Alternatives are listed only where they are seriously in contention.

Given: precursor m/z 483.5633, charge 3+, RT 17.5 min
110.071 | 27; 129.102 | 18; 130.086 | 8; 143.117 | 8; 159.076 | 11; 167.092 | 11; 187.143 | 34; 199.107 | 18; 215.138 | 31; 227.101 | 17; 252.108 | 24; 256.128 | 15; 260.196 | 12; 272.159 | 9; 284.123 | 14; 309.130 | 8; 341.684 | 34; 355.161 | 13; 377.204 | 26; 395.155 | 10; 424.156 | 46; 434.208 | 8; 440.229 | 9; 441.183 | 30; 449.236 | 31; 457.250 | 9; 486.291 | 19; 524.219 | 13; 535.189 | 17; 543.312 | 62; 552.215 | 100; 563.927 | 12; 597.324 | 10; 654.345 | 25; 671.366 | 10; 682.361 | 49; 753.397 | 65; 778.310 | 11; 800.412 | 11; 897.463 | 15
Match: HNGDQPEQPE[+57.0215]LK
P(correct): 75%
Lower-ranked matches: none close
Annotated peaks:
552.215  b5
543.312  y4
424.156  b4
449.236  y7++
110.071  Imm-H
654.345  y5-NH3
252.108  b2
129.102  y1-H2O
199.107  int. PE-CO
535.189  b5-NH3
227.101  int. PE
897.463  y7
256.128  int. PE[+57.0215]-CO
284.123  int. PE[+57.0215]
355.161  int. QPE
524.219  a5
260.196  y2
778.310  b7
800.412  y6
671.366  y5
272.159  y4++
440.229  y7-H2O++
309.130  b3
130.086  y1-NH3

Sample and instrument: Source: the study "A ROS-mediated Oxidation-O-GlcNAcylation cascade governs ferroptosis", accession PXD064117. The biological source of the sample is Homo sapiens. The sample: material: immunoprecipitated FOXK2 protein; extract: FOXK2 immunoprecipitation, S-Trap digest. Digestion: trypsin. Mass spectrometer Orbitrap Fusion Lumos, fragmentation HCD.